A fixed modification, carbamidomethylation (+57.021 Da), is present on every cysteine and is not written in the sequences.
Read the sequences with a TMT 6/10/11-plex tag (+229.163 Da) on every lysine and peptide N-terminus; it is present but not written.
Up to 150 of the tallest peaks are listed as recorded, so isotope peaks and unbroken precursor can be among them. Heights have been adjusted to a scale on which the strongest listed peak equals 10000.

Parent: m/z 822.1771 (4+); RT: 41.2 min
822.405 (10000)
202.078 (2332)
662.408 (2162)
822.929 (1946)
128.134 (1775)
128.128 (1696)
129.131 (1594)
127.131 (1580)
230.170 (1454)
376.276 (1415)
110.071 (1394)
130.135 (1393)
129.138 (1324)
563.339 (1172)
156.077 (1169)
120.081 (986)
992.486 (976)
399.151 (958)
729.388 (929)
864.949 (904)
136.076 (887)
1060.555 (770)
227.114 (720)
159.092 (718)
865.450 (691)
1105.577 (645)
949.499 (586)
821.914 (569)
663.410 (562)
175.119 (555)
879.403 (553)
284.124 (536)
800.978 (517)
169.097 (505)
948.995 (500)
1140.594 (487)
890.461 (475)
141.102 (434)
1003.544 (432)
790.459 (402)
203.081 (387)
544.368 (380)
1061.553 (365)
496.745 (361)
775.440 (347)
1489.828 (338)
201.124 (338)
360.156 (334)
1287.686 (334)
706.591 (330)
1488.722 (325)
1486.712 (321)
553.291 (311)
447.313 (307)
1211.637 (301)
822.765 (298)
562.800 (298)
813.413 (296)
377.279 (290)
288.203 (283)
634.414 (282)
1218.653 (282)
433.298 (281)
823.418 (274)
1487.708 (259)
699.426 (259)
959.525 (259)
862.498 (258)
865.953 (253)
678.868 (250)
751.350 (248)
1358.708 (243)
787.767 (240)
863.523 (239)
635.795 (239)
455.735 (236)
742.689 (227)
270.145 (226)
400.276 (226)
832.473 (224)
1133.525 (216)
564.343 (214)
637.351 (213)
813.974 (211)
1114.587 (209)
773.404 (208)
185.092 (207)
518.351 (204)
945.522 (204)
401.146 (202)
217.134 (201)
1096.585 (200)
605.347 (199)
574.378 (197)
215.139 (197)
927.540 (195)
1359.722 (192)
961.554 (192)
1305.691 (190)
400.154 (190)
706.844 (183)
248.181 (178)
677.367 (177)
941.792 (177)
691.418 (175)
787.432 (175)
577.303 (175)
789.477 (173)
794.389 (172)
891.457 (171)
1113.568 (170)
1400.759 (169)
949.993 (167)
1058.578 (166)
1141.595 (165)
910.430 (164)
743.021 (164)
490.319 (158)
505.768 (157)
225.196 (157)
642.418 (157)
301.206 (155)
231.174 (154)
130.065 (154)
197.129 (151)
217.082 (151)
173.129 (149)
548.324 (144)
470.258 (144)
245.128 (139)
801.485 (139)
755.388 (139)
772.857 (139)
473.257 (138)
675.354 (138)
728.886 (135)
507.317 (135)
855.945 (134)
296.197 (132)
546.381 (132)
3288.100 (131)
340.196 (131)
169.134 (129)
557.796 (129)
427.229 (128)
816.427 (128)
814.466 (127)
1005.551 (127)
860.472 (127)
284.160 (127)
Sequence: AVYVPADDLTDPAPATTFAHLDATTVLDR
Est. probability: 99%
Molecular formula: C144[13C]4H230N35[15N]O48
Monoisotopic mass: 3284.6768 Da
Share of listed intensity explained: 41%
Cleavages seen: 16 of 28
Precursor neutral mass: 3284.679 Da
Stretches of unproven order: P5-D7, L9-D11, P12-A13, A15-T17, A23-D28
Ion assignments: y1 = 175.119 | y7 = 775.440 | y8 = 890.461 | y9 = 1003.544 | y10 = 1140.594 | y11 = 1211.637 | y12 = 1358.708 | y15++ = 816.427 | y16++ = 864.949 | y18++ = 948.995 | y21++ = 1113.568 | b1 = 301.206 | b2 = 400.276 | b3 = 563.339 | b4 = 662.408 | b7 = 945.522 | b8 = 1060.555 | y16-H2O++ = 855.945 | a4 = 634.414 | int. PAT = 270.145 | int. PAD = 284.124 | int. PADD = 399.151 | immonium H = 110.071 | immonium F = 120.081 | immonium Y = 136.076 | cleaved tag = 230.170 | tag reporter = 127.131 | tag reporter = 128.128 | tag reporter = 128.134 | tag reporter = 129.131 | tag reporter = 129.138 | tag reporter = 130.135 | cleaved tag iso1 = 231.174 | int. PADD iso1 = 400.154 | b3 iso1 = 564.343 | b4 iso1 = 663.410 | y16++ iso1 = 865.450 | y16++ iso2 = 865.953 | y8 iso1 = 891.457 | y18++ iso1 = 949.499 | y18++ iso2 = 949.993 | b8 iso1 = 1061.553 | y10 iso1 = 1141.595 | y12 iso1 = 1359.722

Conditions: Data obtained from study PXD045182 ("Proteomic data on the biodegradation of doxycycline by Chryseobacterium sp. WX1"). The sample analysed here came from Chryseobacterium sp. P567. Sample details: strain: WX1; material: cells; time: 24 h; medium: doxycycline degradation medium. Digest: trypsin. Spectra were acquired by HCD fragmentation; the instrument was Orbitrap Exploris 480.